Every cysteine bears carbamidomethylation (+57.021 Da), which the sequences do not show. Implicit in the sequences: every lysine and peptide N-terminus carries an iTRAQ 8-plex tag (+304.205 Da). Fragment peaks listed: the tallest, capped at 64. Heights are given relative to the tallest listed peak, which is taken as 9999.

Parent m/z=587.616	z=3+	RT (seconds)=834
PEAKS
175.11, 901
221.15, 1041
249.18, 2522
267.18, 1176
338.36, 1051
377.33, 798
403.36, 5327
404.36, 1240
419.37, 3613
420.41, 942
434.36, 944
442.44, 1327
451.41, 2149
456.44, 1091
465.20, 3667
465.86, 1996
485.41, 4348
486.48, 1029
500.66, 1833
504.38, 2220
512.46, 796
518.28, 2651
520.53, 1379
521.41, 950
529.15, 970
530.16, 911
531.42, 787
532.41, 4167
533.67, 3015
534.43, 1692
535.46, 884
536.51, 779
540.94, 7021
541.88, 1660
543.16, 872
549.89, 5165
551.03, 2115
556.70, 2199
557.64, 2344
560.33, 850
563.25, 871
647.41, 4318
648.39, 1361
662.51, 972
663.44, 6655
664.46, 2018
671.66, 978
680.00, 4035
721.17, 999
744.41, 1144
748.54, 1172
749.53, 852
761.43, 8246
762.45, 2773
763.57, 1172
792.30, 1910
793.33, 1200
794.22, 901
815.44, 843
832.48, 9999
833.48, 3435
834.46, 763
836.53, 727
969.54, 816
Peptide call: no peptide assigned
Measured neutral mass: 1759.826 Da

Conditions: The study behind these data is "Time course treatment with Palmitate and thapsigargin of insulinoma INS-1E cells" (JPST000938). This one is from Rattus rattus. The sample: material: INS-1E insulinoma cells; strain: INS-1E. The proteins underwent trypsin digestion. The spectra come from LTQ Orbitrap Velos, and fragmentation was by CID. Fragment masses are of low resolution, good to about 0.5 m/z.